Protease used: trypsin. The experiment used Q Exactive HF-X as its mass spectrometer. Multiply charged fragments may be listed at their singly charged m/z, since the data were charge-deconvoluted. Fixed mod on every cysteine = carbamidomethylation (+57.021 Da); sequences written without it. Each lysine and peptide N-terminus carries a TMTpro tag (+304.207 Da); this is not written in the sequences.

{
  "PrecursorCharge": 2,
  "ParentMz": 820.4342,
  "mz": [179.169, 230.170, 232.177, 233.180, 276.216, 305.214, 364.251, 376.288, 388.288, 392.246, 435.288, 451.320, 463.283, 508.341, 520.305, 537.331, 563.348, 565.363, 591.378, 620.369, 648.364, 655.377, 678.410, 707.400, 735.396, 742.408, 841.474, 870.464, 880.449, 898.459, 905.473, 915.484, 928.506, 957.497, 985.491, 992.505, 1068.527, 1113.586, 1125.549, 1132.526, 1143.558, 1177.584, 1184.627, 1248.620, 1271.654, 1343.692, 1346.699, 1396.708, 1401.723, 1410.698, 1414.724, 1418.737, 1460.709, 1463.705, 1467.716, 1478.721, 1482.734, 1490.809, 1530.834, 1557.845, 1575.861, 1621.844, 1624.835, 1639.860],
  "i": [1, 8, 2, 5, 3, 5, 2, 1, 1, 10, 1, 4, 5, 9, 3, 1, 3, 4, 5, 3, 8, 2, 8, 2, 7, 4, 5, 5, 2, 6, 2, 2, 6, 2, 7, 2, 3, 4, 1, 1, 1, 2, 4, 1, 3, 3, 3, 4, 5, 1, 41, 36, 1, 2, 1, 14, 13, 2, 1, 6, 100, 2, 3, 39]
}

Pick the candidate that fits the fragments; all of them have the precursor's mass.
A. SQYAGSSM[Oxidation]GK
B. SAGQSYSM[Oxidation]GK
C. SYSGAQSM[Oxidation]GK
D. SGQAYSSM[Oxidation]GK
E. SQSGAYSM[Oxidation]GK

Answer: B
Count the b and y ions that match: 11 for A, 16 for B, 10 for C, 11 for D and 12 for E.

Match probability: 99%
Fragment ions: 451.320 = y1; 508.341 = y2; 655.377 = y3; 742.408 = y4; 905.473 = y5; 992.505 = y6; 1177.584 = y8; 1248.620 = y9; 392.246 = b1; 463.283 = b2; 520.305 = b3; 648.364 = b4; 735.396 = b5; 898.459 = b6; 985.491 = b7; 1132.526 = b8; 591.378 = y3-CH4SO; 678.410 = y4-CH4SO; 841.474 = y5-CH4SO; 928.506 = y6-CH4SO; 1113.586 = y8-CH4SO; 1184.627 = y9-CH4SO; 880.449 = b6-H2O; 1068.527 = b8-CH4SO; 1125.549 = b9-CH4SO; 364.251 = a1; 435.288 = a2; 620.369 = a4; 707.400 = a5; 870.464 = a6; 957.497 = a7; 1639.860 = parent; 305.214 = cleaved tag